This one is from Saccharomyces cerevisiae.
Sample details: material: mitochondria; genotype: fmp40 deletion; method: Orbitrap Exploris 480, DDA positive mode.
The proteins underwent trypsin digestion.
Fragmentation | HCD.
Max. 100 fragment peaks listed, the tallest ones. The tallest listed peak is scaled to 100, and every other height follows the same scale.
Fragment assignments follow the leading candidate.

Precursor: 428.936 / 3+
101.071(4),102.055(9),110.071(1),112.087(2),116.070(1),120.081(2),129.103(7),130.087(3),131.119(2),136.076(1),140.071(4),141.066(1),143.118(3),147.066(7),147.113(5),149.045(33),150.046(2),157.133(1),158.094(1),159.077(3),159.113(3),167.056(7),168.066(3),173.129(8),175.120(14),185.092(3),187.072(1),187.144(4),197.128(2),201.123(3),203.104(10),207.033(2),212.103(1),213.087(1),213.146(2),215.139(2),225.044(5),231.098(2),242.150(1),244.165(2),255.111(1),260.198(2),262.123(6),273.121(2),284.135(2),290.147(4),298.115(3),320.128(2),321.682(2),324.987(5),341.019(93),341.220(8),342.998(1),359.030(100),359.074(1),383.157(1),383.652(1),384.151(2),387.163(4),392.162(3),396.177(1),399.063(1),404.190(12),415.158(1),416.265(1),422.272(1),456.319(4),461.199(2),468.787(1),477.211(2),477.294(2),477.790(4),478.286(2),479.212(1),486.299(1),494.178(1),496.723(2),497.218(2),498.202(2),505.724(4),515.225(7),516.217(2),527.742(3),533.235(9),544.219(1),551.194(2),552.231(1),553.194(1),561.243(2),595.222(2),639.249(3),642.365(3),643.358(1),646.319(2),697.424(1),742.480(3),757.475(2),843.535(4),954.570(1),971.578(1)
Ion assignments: 101.071 [imm. Q], 129.103 [y1-H2O], 130.087 [y1-NH3], 147.113 [y1], 173.129 [a2], 201.123 [b2], 260.198 [y2], 422.272 [y8^2], 456.319 [y4], 477.294 [y9-H2O^2], 477.790 [y9-NH3^2], 486.299 [y9^2], 742.480 [y7], 843.535 [y8], 954.570 [y9-NH3], 971.578 [y9]
Peptide call: LSLQTGTKPVLK [80%]
Observed mass: 1283.786 Da